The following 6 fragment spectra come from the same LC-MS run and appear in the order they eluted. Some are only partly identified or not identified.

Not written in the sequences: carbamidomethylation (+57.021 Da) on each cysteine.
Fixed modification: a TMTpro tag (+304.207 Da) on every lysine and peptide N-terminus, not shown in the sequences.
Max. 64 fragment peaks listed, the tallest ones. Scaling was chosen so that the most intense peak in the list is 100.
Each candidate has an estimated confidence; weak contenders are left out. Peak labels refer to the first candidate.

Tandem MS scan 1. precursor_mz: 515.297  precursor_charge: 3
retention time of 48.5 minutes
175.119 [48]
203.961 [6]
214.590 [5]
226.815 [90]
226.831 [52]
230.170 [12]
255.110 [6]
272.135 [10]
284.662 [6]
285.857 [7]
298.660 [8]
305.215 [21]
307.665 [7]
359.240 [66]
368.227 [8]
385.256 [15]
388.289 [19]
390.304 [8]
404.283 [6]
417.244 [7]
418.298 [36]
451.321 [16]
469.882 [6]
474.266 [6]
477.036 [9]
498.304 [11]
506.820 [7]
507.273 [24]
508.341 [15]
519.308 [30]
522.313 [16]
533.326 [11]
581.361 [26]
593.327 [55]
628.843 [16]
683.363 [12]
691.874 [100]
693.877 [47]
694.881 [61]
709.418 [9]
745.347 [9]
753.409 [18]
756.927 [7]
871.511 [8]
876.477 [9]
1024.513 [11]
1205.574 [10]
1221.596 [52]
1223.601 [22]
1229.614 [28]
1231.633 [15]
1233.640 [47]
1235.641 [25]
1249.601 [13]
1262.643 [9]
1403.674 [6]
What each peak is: y1 +R at 175.119; y3 +AL at 359.240; y4 +D at 474.266; y6++ +MK at 519.308; b2 +SD at 507.273; b5++ +MKD at 593.327; b6++ +A at 628.843; whole tag at 305.215
Rank 1: SDMKDALR
Probability: 0.80

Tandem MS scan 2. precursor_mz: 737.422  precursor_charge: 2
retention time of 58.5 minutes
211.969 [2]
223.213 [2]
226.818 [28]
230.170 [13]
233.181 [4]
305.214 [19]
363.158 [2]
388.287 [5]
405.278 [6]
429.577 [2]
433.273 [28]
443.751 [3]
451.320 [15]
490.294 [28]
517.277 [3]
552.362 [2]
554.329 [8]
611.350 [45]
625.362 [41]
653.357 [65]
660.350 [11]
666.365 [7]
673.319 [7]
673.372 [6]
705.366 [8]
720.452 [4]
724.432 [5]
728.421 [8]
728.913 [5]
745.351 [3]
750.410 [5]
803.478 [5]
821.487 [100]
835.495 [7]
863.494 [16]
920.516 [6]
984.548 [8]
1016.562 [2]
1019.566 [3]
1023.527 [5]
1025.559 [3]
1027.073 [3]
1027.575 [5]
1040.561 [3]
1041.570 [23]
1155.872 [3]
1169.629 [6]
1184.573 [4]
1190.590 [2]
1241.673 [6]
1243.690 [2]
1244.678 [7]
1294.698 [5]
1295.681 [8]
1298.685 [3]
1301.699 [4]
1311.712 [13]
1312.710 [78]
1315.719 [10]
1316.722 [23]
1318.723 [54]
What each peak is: nothing assigned
Rank 1: no reliable match

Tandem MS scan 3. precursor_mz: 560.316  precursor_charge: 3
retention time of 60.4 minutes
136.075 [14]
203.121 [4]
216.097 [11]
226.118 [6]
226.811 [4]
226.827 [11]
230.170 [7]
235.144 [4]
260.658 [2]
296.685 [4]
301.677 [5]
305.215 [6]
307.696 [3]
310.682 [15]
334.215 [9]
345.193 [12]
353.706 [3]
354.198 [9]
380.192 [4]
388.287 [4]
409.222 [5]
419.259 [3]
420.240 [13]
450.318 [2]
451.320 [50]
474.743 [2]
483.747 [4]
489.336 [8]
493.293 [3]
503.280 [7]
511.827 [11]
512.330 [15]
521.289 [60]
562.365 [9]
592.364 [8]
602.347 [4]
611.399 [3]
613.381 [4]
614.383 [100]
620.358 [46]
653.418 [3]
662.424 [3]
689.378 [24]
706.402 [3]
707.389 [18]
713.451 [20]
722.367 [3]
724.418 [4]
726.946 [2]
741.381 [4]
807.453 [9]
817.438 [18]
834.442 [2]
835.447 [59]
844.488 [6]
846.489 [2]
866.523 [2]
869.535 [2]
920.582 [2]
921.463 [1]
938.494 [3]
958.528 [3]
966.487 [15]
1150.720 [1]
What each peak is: nothing assigned
Rank 1: no confident match

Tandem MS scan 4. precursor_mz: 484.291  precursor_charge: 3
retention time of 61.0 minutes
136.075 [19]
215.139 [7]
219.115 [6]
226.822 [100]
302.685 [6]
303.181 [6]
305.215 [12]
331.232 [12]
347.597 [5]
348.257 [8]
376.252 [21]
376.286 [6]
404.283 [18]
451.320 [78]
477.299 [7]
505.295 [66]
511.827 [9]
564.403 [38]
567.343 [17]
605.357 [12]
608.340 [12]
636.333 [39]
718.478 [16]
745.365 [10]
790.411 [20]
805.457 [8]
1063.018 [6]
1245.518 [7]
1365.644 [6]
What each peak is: y1 +K at 451.320; y2 +L at 564.403; y3++ +P at 331.232; y4 +G at 718.478; b1 +A at 376.252; b2 +E at 505.295; b3 +M at 636.333; b5 +PG at 790.411; a1 at 348.257; a2 at 477.299; a3 at 608.340; whole tag at 305.215
Rank 1: AEMPGPLK
Probability: 0.99

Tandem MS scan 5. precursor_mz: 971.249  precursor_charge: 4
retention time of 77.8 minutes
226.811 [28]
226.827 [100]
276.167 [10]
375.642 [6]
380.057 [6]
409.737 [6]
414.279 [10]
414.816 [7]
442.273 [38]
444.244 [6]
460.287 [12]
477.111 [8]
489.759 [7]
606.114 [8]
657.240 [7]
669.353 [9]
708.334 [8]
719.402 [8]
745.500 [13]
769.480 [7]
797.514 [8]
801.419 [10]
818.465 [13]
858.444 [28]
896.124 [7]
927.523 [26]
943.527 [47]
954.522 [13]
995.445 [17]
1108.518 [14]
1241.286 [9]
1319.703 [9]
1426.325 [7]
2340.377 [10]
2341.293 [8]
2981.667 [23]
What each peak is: y2 +TR at 276.167; y6 at 708.334; y9 +TGE at 995.445; y10 +L at 1108.518; y21+++ at 896.124; b5 at 719.402; b6 +V at 818.465
Rank 1: SGAQAVCFAPDKQQVDVINHLTGEAMTETR
Probability: 0.60

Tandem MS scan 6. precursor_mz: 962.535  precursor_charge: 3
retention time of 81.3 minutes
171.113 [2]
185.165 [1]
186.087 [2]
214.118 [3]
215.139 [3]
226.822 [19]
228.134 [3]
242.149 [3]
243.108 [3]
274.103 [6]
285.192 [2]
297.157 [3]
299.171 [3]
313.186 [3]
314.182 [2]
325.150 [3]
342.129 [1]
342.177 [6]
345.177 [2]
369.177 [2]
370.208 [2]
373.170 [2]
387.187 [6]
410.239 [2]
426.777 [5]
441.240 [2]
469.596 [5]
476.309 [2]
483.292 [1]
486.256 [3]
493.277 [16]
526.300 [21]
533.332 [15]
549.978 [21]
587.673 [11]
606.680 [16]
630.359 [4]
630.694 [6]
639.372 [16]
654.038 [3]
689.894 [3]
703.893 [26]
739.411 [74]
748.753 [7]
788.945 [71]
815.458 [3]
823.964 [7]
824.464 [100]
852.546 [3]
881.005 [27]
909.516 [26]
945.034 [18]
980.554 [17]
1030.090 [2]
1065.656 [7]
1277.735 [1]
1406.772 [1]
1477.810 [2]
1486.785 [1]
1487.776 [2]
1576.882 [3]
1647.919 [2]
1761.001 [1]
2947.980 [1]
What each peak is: nothing assigned
Rank 1: no peptide assigned

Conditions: The enzyme used for digestion was trypsin. The experiment used Orbitrap Fusion Lumos as its mass spectrometer.